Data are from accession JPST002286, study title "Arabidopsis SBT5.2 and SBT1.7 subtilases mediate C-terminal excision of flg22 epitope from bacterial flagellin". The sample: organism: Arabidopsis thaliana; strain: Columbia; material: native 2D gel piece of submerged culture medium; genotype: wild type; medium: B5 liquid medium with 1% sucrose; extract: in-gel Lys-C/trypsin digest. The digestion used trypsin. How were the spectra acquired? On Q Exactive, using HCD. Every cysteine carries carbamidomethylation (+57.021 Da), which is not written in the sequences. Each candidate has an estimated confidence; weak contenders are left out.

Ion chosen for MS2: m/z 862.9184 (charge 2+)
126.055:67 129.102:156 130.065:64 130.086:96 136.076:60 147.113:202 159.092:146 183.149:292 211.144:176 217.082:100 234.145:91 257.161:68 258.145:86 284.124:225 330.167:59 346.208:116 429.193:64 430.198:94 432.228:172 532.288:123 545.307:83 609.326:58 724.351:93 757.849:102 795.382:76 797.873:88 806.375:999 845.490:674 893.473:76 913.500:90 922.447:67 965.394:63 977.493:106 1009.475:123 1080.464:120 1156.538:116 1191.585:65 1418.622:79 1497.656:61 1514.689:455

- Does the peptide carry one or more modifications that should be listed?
  No, none.

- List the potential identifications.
  IPPSSSFSFNEWAQK - 0.99

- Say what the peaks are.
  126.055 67 unassigned
129.102 156 y1-H2O
130.065 64 unassigned
130.086 96 y1-NH3
136.076 60 unassigned
147.113 202 y1
159.092 146 Imm-W
183.149 292 a2
211.144 176 b2
217.082 100 unassigned
234.145 91 unassigned
257.161 68 y2-H2O
258.145 86 y2-NH3
284.124 225 unassigned
330.167 59 unassigned
346.208 116 y3
429.193 64 unassigned
430.198 94 unassigned
432.228 172 unassigned
532.288 123 y4
545.307 83 unassigned
609.326 58 unassigned
724.351 93 unassigned
757.849 102 y13^2
795.382 76 unassigned
797.873 88 unassigned
806.375 999 y14^2
845.490 674 unassigned
893.473 76 unassigned
913.500 90 unassigned
922.447 67 y7
965.394 63 unassigned
977.493 106 unassigned
1009.475 123 y8
1080.464 120 unassigned
1156.538 116 y9
1191.585 65 unassigned
1418.622 79 unassigned
1497.656 61 y13-NH3
1514.689 455 y13

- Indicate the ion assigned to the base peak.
  The ion observed at m/z 806.375 is y14^2. It represents the last 14 residues (PPSSSFSFNEWAQK), charge 2+.

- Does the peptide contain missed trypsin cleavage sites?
  No, none.